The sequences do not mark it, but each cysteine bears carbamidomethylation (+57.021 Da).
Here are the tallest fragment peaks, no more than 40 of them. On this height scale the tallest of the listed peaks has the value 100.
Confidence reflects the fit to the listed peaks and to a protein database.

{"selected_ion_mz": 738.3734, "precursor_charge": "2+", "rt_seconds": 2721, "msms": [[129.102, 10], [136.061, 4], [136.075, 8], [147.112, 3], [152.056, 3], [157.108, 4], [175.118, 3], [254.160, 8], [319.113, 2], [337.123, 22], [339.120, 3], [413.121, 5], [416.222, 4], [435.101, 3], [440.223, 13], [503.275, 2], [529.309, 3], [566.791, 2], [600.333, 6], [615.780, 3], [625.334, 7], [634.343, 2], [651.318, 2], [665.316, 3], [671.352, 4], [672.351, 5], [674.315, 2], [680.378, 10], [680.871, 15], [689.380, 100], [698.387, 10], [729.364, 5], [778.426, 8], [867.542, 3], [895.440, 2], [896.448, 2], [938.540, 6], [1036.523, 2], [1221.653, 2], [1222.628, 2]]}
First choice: RPADIRS[+79.9663]PEQVK
Reliability: almost certain, 99%
Also possible: nothing close
Modifications: phosphorylation on S7
Formula: C59H103N20O22P
Precursor mass error: +2.0 ppm
Intensity explained: 58%
Cleavages seen: 6 of 11
Precursor neutral mass: 1474.732 Da
Ions assigned:
147.112 y(1) +K
503.275 y(4) +EQV
600.333 y(5) +P
1036.523 y(8) +IRS[+79.9663]
254.160 b(2) +RP
440.223 b(4) +AD
615.780 b(10)^2+
665.316 b(11)^2+ +V
129.102 y(1)-H2O
938.540 y(8)-H3PO4
1221.653 y(11)-H3PO4
651.318 y(11)-H2O^2+
778.426 b(7)-H3PO4
566.791 b(10)-H3PO4^2+
689.380 p-H3PO4^2+
729.364 p-H2O^2+

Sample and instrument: Species in the dataset: Macaca mulatta and Rattus norvegicus. Peptides were generated by digestion with trypsin. Spectra from Q Exactive.